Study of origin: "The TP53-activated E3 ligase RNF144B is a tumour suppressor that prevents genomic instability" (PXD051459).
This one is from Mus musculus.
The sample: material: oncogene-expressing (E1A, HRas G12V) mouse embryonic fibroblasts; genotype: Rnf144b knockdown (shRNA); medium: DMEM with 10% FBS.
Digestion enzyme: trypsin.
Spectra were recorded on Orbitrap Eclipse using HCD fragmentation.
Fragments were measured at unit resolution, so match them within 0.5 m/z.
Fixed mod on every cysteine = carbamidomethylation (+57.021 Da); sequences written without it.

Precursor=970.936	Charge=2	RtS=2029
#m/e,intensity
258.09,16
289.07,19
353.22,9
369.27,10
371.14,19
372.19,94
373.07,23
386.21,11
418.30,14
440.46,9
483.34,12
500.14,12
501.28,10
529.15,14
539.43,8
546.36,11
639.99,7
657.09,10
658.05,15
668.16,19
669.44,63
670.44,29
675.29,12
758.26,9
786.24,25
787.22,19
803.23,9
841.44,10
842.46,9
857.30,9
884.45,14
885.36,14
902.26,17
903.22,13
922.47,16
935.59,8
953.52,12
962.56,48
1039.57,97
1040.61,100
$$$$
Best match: QEGACQEVPTGDPAEPGAK [99%]
Mods: only the fixed ones; Molecular formula: C79H125N23O32S; Intensity explained: 56%; Cleavages seen: 8 of 18; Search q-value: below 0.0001; Protein: tRNA-dihydrouridine(47) synthase [NAD(P)(+)]-like (Dus3l, Q91XI1); Species: Mus musculus; Order not fixed by the main ion series: Q1-E2, G3-A4, Q6-E7, P9-T10, G11-D12, P13-E15, P16-K19
Marked peaks: 258.09 [b(2)], 369.27 [b(4)-17], 372.19 [y(4)], 373.07 [y(4) 13C], 386.21 [b(4)], 483.34 [y(5)-18], 529.15 [b(5)-17], 546.36 [b(5)], 657.09 [b(6)-17], 669.44 [y(7)], 670.44 [y(7) 13C], 786.24 [b(7)-17], 803.23 [b(7)], 841.44 [y(9)], 884.45 [b(8)-18], 885.36 [b(8)-17], 902.26 [b(8)], 903.22 [b(8) 13C], 1039.57 [y(11)]